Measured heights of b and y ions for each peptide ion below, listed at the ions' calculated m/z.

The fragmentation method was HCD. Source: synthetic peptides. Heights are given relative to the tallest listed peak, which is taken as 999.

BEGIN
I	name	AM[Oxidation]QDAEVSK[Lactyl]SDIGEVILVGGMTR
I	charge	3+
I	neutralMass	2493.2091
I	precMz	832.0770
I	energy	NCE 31
| mass | Height | assignment |
| ---: | ---: | ---: |
| 175.119 | 125 | y_1 |
| 219.080 | 105 | b_2 |
| 276.167 | 96 | y_2 |
| 347.138 | 77 | b_3 |
| 407.207 | 12 | y_3 |
| 462.165 | 101 | b_4 |
| 464.229 | 225 | y_4 |
| 521.250 | 999 | y_5 |
| 524.734 | 3 | b_9²⁺ |
| 533.202 | 130 | b_5 |
| 566.313 | 12 | y_11²⁺ |
| 568.250 | 15 | b_10²⁺ |
| 620.318 | 690 | y_6 |
| 625.764 | 23 | b_11²⁺ |
| 662.245 | 258 | b_6 |
| 682.306 | 39 | b_12²⁺ |
| 710.817 | 35 | b_13²⁺ |
| 733.403 | 493 | y_7 |
| 761.313 | 352 | b_7 |
| 775.338 | 87 | b_14²⁺ |
| 824.872 | 6 | b_15²⁺ |
| 846.487 | 577 | y_8 |
| 848.345 | 130 | b_8 |
| 881.414 | 18 | b_16²⁺ |
| 945.555 | 196 | y_9 |
| 987.490 | 4 | b_18²⁺ |
| 1044.512 | 5 | b_20²⁺ |
| 1048.462 | 57 | b_9 |
| 1074.598 | 118 | y_10 |
| 1131.619 | 353 | y_11 |
| 1135.494 | 54 | b_10 |
| 1244.703 | 25 | y_12 |
| 1250.521 | 85 | b_11 |
| 1359.730 | 34 | y_13 |
| 1363.605 | 38 | b_12 |
| 1420.626 | 16 | b_13 |
| 1446.762 | 11 | y_14 |
| 1549.669 | 30 | b_14 |
| 1648.737 | 10 | b_15 |
END

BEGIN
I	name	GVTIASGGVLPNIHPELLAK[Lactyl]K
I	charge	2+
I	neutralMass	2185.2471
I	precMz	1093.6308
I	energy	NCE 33
| mass | Height | assignment |
| ---: | ---: | ---: |
| 147.113 | 47 | y_1 |
| 157.097 | 107 | b_2 |
| 258.145 | 552 | b_3 |
| 347.229 | 220 | y_2 |
| 371.229 | 117 | b_4 |
| 418.266 | 169 | y_3 |
| 442.266 | 76 | b_5 |
| 529.298 | 28 | b_6 |
| 531.350 | 77 | y_4 |
| 586.320 | 40 | b_7 |
| 617.861 | 14 | y_10²⁺ |
| 643.341 | 102 | b_8 |
| 644.434 | 88 | y_5 |
| 666.388 | 91 | y_11²⁺ |
| 722.930 | 44 | y_12²⁺ |
| 742.409 | 78 | b_9 |
| 773.477 | 21 | y_6 |
| 829.485 | 17 | y_15²⁺ |
| 855.493 | 20 | b_10 |
| 870.529 | 857 | y_7 |
| 908.520 | 31 | y_17²⁺ |
| 1007.588 | 212 | y_8 |
| 1120.672 | 67 | y_9 |
| 1179.673 | 21 | b_13 |
| 1234.715 | 50 | y_10 |
| 1316.732 | 88 | b_14 |
| 1331.768 | 999 | y_11 |
| 1444.852 | 320 | y_12 |
| 1543.921 | 56 | y_13 |
| 1600.942 | 92 | y_14 |
| 1655.911 | 21 | b_17 |
| 1657.964 | 160 | y_15 |
| 1744.996 | 196 | y_16 |
| 1768.996 | 25 | b_18 |
| 1816.033 | 160 | y_17 |
| 1840.033 | 17 | b_19 |
END

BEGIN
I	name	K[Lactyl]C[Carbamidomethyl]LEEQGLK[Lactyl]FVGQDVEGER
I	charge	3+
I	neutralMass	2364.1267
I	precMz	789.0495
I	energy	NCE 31
| mass | Height | assignment |
| ---: | ---: | ---: |
| 175.119 | 513 | y_1 |
| 181.095 | 6 | y_3²⁺ |
| 304.162 | 93 | y_2 |
| 361.183 | 219 | y_3 |
| 430.695 | 40 | b_6²⁺ |
| 459.205 | 32 | b_7²⁺ |
| 474.238 | 26 | b_3 |
| 490.226 | 144 | y_4 |
| 494.738 | 12 | y_9²⁺ |
| 568.273 | 12 | y_10²⁺ |
| 589.294 | 160 | y_5 |
| 603.281 | 9 | b_4 |
| 668.331 | 7 | y_11²⁺ |
| 704.321 | 237 | y_6 |
| 738.874 | 17 | b_11²⁺ |
| 817.413 | 25 | y_14²⁺ |
| 832.380 | 107 | y_7 |
| 860.382 | 77 | b_6 |
| 889.401 | 999 | y_8 |
| 917.403 | 49 | b_7 |
| 988.469 | 511 | y_9 |
| 1135.538 | 409 | y_10 |
| 1335.654 | 108 | y_11 |
| 1377.672 | 8 | b_10 |
| 1533.762 | 26 | b_12 |
| 2004.958 | 10 | b_16 |
END

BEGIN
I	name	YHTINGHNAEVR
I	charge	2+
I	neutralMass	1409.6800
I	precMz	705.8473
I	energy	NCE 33
| mass | Height | assignment |
| ---: | ---: | ---: |
| 175.119 | 100 | y_1 |
| 274.187 | 232 | y_2 |
| 301.130 | 999 | b_2 |
| 402.177 | 282 | b_3 |
| 474.267 | 76 | y_4 |
| 782.390 | 377 | y_7 |
END

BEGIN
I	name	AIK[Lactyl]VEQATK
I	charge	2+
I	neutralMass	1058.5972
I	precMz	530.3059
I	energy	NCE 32
| mass | Height | assignment |
| ---: | ---: | ---: |
| 147.113 | 339 | y_1 |
| 185.128 | 154 | b_2 |
| 248.160 | 999 | y_2 |
| 319.198 | 40 | y_3 |
| 338.187 | 15 | y_6²⁺ |
| 371.211 | 34 | b_6²⁺ |
| 385.245 | 163 | b_3 |
| 438.245 | 185 | y_7²⁺ |
| 447.256 | 44 | y_4 |
| 484.313 | 12 | b_4 |
| 494.787 | 140 | y_8²⁺ |
| 576.299 | 157 | y_5 |
| 613.356 | 1 | b_5 |
| 675.367 | 297 | y_6 |
| 875.483 | 287 | y_7 |
| 988.567 | 5 | y_8 |
END

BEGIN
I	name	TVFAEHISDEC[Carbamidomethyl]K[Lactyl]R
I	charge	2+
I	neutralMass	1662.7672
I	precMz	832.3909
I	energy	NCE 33
| mass | Height | assignment |
| ---: | ---: | ---: |
| 175.119 | 415 | y_1 |
| 201.123 | 999 | b_2 |
| 348.192 | 651 | b_3 |
| 375.235 | 106 | y_2 |
| 419.229 | 249 | b_4 |
| 548.271 | 149 | b_5 |
| 685.330 | 756 | b_6 |
| 798.414 | 286 | b_7 |
| 885.446 | 42 | b_8 |
| 1000.473 | 136 | b_9 |
| 1129.516 | 35 | b_10 |
| 1463.658 | 66 | y_11 |
END

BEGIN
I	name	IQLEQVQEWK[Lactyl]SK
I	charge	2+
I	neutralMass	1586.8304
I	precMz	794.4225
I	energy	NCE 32
| mass | Height | assignment |
| ---: | ---: | ---: |
| 147.113 | 147 | y_1 |
| 234.145 | 159 | y_2 |
| 242.150 | 999 | b_2 |
| 355.234 | 173 | b_3 |
| 434.261 | 285 | y_3 |
| 439.224 | 29 | y_6²⁺ |
| 484.277 | 46 | b_4 |
| 612.335 | 28 | b_5 |
| 617.309 | 14 | y_9²⁺ |
| 620.340 | 269 | y_4 |
| 711.404 | 15 | b_6 |
| 749.383 | 144 | y_5 |
| 877.441 | 238 | y_6 |
| 968.505 | 11 | b_8 |
| 976.510 | 233 | y_7 |
| 1104.568 | 151 | y_8 |
| 1233.611 | 203 | y_9 |
| 1346.695 | 313 | y_10 |
| 1354.700 | 3 | b_10 |
END

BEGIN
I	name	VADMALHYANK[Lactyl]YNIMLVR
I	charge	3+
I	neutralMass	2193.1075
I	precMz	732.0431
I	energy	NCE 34
| mass | Height | assignment |
| ---: | ---: | ---: |
| 171.113 | 427 | b_2 |
| 175.119 | 495 | y_1 |
| 274.187 | 138 | y_2 |
| 286.140 | 367 | b_3 |
| 387.271 | 281 | y_3 |
| 488.217 | 51 | b_5 |
| 518.312 | 720 | y_4 |
| 601.301 | 39 | b_6 |
| 631.396 | 393 | y_5 |
| 643.814 | 125 | b_11²⁺ |
| 738.360 | 149 | b_7 |
| 745.439 | 999 | y_6 |
| 797.414 | 265 | y_12²⁺ |
| 838.909 | 34 | b_14²⁺ |
| 853.956 | 41 | y_13²⁺ |
| 889.475 | 38 | y_14²⁺ |
| 901.424 | 167 | b_8 |
| 908.502 | 715 | y_7 |
| 954.995 | 102 | y_15²⁺ |
| 972.461 | 160 | b_9 |
| 1012.508 | 122 | y_16²⁺ |
| 1048.027 | 145 | y_17²⁺ |
| 1086.504 | 218 | b_10 |
| 1108.618 | 156 | y_8 |
| 1222.661 | 266 | y_9 |
| 1286.620 | 142 | b_11 |
| 1293.698 | 400 | y_10 |
| 1449.683 | 34 | b_12 |
| 1456.762 | 477 | y_11 |
| 1593.821 | 164 | y_12 |
| 1706.905 | 32 | y_13 |
END

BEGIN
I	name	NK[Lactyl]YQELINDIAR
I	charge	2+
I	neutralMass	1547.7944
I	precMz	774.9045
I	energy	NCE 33
| mass | Height | assignment |
| ---: | ---: | ---: |
| 175.119 | 111 | y_1 |
| 246.156 | 76 | y_2 |
| 315.166 | 965 | b_2 |
| 359.240 | 234 | y_3 |
| 474.267 | 65 | y_4 |
| 478.230 | 257 | b_3 |
| 588.310 | 250 | y_5 |
| 606.288 | 26 | b_4 |
| 701.394 | 309 | y_6 |
| 735.331 | 39 | b_5 |
| 814.478 | 338 | y_7 |
| 848.415 | 15 | b_6 |
| 943.521 | 418 | y_8 |
| 961.499 | 7 | b_7 |
| 1071.579 | 571 | y_9 |
| 1234.643 | 999 | y_10 |
END

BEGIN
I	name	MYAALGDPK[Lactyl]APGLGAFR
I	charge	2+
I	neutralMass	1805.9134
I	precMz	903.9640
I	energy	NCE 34
| mass | Height | assignment |
| ---: | ---: | ---: |
| 175.119 | 141 | y_1 |
| 295.111 | 252 | b_2 |
| 322.187 | 18 | y_2 |
| 366.148 | 498 | b_3 |
| 393.224 | 9 | y_3 |
| 437.185 | 141 | b_4 |
| 450.246 | 73 | y_4 |
| 543.309 | 89 | y_10²⁺ |
| 550.269 | 17 | b_5 |
| 607.291 | 13 | b_6 |
| 620.352 | 21 | y_6 |
| 717.404 | 464 | y_7 |
| 722.318 | 10 | b_7 |
| 788.441 | 149 | y_8 |
| 988.557 | 37 | y_9 |
| 1085.610 | 999 | y_10 |
| 1200.637 | 51 | y_11 |
| 1257.659 | 202 | y_12 |
| 1370.743 | 66 | y_13 |
| 1441.780 | 25 | y_14 |
| 1512.817 | 11 | y_15 |
END

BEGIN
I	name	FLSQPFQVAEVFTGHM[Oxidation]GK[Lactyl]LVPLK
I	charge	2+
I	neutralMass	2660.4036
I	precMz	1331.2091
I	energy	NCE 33
| mass | Height | assignment |
| ---: | ---: | ---: |
| 147.113 | 280 | y_1 |
| 260.197 | 179 | y_2 |
| 261.160 | 540 | b_2 |
| 348.192 | 159 | b_3 |
| 357.250 | 999 | y_3 |
| 456.318 | 245 | y_4 |
| 476.250 | 88 | b_4 |
| 826.540 | 129 | y_7 |
| 1093.588 | 98 | y_19²⁺ |
| 1110.634 | 87 | y_9 |
| 1167.655 | 97 | y_10 |
| 1268.703 | 158 | y_11 |
| 1393.715 | 75 | b_12 |
| 1415.771 | 254 | y_12 |
| 1514.840 | 131 | y_13 |
| 1643.883 | 85 | y_14 |
| 1714.920 | 219 | y_15 |
END